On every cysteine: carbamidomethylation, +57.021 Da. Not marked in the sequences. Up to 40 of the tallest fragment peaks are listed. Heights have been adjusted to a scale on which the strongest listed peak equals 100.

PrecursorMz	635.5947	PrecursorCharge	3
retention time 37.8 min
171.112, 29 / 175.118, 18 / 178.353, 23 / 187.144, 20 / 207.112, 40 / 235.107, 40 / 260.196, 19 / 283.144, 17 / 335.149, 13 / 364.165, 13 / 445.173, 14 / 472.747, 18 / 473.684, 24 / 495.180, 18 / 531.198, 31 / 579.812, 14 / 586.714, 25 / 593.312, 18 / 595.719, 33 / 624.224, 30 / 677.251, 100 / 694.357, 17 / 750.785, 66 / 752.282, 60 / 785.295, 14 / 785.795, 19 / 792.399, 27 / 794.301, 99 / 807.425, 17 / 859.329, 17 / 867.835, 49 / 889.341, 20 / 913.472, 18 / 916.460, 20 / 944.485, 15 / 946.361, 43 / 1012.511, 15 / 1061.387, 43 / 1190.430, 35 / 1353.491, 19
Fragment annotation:
175.118	y1 +R
335.149	y2 +C
495.180	y3 +C
624.224	y4 +E
752.282	y5 +Q
889.341	y6 +H
445.173	y6^2
946.361	y7 +G
473.684	y7^2
1061.387	y8 +D
531.198	y8^2
1190.430	y9 +E
595.719	y9^2
1353.491	y10 +Y
677.251	y10^2
750.785	y11^2 +F
794.301	y12^2 +S
867.835	y13^2 +F
171.112	b2 +GL
586.714	y9-18^2
785.295	y12-18^2
785.795	y12-17^2
859.329	y13-17^2
207.112	internal FS-28
235.107	internal FS
Peptide call: GLFSFYEDGHQECCR
Posterior probability: 0.99
Theoretical neutral mass: 1903.7618 Da
Mass error: +0.3 ppm
Explained intensity: 77%
Cleavages seen: 13 of 14

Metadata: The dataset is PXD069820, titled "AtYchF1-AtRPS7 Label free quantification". The material is from Arabidopsis thaliana. Recorded for this sample: material: whole seedlings; time: 11 days old. The enzyme used for digestion was trypsin. Fragmentation: HCD; instrument: Orbitrap Fusion Lumos.